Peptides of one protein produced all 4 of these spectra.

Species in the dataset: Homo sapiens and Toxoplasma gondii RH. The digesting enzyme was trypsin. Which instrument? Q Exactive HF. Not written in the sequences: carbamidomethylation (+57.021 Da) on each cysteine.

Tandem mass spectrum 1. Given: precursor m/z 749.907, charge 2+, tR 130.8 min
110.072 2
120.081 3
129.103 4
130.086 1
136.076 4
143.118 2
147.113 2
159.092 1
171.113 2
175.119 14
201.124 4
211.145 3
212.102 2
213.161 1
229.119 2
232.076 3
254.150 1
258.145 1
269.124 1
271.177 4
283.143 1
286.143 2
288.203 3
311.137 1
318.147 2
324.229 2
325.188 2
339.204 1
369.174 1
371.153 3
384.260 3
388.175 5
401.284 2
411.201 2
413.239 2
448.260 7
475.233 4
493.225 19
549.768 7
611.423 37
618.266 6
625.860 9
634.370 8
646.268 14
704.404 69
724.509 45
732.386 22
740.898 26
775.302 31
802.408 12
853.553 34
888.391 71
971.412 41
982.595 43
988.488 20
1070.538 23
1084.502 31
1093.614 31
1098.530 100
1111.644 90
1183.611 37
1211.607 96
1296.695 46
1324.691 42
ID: ACREEELPLLIR
Assignment confidence: 0.99
Identified fragments: 1098.53 is b9 | 1211.61 is b10 | 1111.64 is y9 | 888.39 is b7 | 1296.70 is a11 | 724.51 is y6 | 982.60 is y8 | 1324.69 is b11 | 611.42 is y5 | 1183.61 is a10 | 853.55 is y7 | 775.30 is b6 | 1093.61 is y9-18 | 740.90 is parent-18^2 | 1070.54 is a9 | 493.23 is b8^2 | 646.27 is b5 | 175.12 is y1 | 625.86 is y10-17^2 | 634.37 is y10^2 | 549.77 is b9^2 | 618.27 is a5 | 388.18 is b3 | 271.18 is y2-17 | 384.26 is y3-17 | 371.15 is b3-17 | 288.20 is y2 | 232.08 is b2 | 211.15 is int. LP | 324.23 is int. LPL | 401.28 is y3

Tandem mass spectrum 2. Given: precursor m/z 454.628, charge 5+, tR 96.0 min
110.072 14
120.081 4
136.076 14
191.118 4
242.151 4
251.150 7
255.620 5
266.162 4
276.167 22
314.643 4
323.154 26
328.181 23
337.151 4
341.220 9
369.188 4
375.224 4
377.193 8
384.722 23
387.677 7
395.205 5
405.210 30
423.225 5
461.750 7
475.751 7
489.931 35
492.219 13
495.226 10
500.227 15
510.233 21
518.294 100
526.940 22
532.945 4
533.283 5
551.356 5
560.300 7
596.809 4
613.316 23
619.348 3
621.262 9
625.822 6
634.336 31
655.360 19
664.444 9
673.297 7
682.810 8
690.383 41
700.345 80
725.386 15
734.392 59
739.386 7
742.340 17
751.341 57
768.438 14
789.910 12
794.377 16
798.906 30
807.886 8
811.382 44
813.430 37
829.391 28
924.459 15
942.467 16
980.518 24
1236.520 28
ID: HKEDYESLMRPDLHLETR
Assignment confidence: 0.99
Identified fragments: 518.29 is y4 | 734.39 is y12^2 | 751.34 is b12^2 | 489.93 is y12^3 | 634.34 is y10^2 | 405.21 is y3 | 980.52 is y8 | 384.72 is y6^2 | 328.18 is y5^2 | 276.17 is y2 | 510.23 is b4 | 655.36 is y5 | 742.34 is b12-18^2 | 725.39 is y12-18^2 | 500.23 is int. MRPD | 110.07 is imm. H | 768.44 is y6 | 136.08 is imm. Y | 492.22 is b4-18 | 789.91 is y13-18^2 | 807.89 is b13^2 | 377.19 is b3-18 | 251.15 is int. LH | 560.30 is y9-17^2 | 673.30 is b5 | 625.82 is y10-17^2 | 423.23 is y10^3 | 533.28 is y13^3 13C | 255.62 is b4^2 | 395.21 is b3 | 266.16 is b2 | 532.95 is y13^3 | 337.15 is b5^2 | 369.19 is int. RPD

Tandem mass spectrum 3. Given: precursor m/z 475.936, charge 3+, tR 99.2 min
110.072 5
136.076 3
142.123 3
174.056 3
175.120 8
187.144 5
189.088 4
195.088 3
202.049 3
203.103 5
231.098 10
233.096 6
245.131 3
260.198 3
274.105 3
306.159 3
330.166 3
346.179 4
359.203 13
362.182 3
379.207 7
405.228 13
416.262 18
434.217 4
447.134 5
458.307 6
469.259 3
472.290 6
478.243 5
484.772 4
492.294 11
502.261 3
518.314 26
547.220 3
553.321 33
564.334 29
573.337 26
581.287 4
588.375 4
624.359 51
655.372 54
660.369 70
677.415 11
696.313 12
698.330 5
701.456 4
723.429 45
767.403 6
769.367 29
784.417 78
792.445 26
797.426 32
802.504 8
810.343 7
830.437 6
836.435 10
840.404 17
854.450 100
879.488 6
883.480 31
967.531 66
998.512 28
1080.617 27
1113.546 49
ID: LTMLLGHSTLPSR
Assignment confidence: 0.99
Identified fragments: 854.45 is y8 | 660.37 is y6 | 967.53 is y9 | 797.43 is y7 | 1080.62 is y10 | 573.34 is y5 | 359.20 is y3 | 836.44 is y8-18 | 175.12 is y1 | 472.29 is y4 | 110.07 is imm. H | 187.14 is a2 | 346.18 is b3

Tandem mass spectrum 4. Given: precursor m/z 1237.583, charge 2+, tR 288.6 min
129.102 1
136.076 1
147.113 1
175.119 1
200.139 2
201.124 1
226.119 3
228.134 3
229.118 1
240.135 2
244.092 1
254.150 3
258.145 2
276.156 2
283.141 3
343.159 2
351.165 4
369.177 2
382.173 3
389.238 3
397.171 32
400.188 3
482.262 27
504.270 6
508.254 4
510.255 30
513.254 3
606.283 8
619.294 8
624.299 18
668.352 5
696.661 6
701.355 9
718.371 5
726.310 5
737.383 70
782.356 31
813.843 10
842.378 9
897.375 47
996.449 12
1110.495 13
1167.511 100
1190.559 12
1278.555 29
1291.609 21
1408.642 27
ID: [Gln->pyro-Glu]-QLGDINIDDVLQGNVDYDDLEK
Assignment confidence: 0.99
Identified fragments: 1167.51 is y10 | 737.38 is b7 | 897.38 is y7 | 397.17 is b4 | 782.36 is y6 | 510.26 is b5 | 1278.56 is y11-17 | 482.26 is a5 | 624.30 is b6 | 1110.50 is y9 | 996.45 is y8 | 606.28 is b6-18 | 619.29 is y5 | 504.27 is y4 | 389.24 is y3 | 228.13 is int. IN | 254.15 is a3 | 343.16 is int. DIN | 258.15 is y2-18 | 276.16 is y2 | 369.18 is a4 | 200.14 is int. IN-28 | 229.12 is int. DI | 129.10 is y1-18 | 136.08 is imm. Y | 201.12 is int. DI-28 | 147.11 is y1

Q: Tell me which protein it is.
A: Eukaryotic translation initiation factor 3 subunit 10, putative (BN1205_047740, B9PUT9, Toxoplasma gondii).

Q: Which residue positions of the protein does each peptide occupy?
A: HKEDYESLMRPDLHLETR (226-243), LTMLLGHSTLPSR (385-397), QLGDINIDDVLQGNVDYDDLEK (689-710), ACREEELPLLIR (740-751).

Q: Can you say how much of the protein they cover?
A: They account for 65 of the protein's 1033 residues (6%).